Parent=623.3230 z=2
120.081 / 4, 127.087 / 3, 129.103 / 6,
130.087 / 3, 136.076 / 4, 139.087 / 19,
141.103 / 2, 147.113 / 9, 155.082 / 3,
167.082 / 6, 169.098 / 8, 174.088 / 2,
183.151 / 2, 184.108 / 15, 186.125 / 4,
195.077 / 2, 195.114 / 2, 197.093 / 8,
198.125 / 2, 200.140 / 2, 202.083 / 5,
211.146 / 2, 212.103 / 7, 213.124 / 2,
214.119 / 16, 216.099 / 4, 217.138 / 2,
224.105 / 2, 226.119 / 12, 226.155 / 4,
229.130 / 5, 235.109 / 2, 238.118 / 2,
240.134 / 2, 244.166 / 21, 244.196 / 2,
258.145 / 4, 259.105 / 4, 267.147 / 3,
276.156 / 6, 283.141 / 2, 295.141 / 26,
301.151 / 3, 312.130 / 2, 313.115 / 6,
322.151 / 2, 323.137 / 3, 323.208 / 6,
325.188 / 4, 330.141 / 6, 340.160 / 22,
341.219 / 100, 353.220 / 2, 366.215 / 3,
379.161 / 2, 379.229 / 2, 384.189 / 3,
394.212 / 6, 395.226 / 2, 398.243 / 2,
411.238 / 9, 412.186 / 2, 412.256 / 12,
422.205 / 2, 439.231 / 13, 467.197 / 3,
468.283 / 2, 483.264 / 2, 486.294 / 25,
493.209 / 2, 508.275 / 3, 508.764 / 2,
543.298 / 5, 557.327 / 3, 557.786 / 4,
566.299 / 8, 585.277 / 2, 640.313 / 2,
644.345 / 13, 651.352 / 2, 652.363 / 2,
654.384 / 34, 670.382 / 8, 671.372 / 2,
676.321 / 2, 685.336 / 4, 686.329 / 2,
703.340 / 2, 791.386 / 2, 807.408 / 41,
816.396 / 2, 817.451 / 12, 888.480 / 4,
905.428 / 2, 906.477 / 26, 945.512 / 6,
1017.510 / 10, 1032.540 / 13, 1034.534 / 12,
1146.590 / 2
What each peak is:
m/z 147.11: y1 +K
m/z 244.17: y2 +P
m/z 341.22: y3 +P
m/z 412.26: y4 +A
m/z 543.30: y5 +M
m/z 644.35: y6 +T
m/z 807.41: y7 +Y
m/z 906.48: y8 +V
m/z 1034.53: y9 +Q
m/z 566.30: y10^2+ +P
m/z 212.10: b2 +[+57.0215]-GP
m/z 340.16: b3 +Q
m/z 439.23: b4 +V
m/z 703.34: b6 +YT
m/z 905.43: b8 +MA
m/z 129.10: y1-H2O
m/z 130.09: y1-NH3
m/z 226.16: y2-H2O
m/z 323.21: y3-H2O
m/z 395.23: y4-NH3
m/z 1017.51: y9-NH3
m/z 508.76: y9-H2O^2+
m/z 557.79: y10-NH3^2+
m/z 322.15: b3-H2O
m/z 323.14: b3-NH3
m/z 422.21: b4-NH3
m/z 685.34: b6-H2O
m/z 184.11: a2
m/z 411.24: a4
m/z 141.10: internal-AP-CO
m/z 169.10: internal-AP
m/z 195.11: internal-PP
m/z 198.13: internal-PQ-CO
m/z 226.12: internal-PQ
m/z 325.19: internal-PQV
m/z 467.20: internal-YTMA
m/z 136.08: Imm-Y
Candidates, best first: {"[+57.0215]-GPQVYTMAPPK": "likely"}
Observed mass: 1244.631 Da

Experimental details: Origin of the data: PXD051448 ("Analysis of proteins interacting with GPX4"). organism=Homo sapiens. Experimental condition: strain: A375; material: cell lysate; genotype: empty vector; extract: anti-Flag immunoprecipitation. Protease for the digest: trypsin. Setup: LTQ Orbitrap, HCD.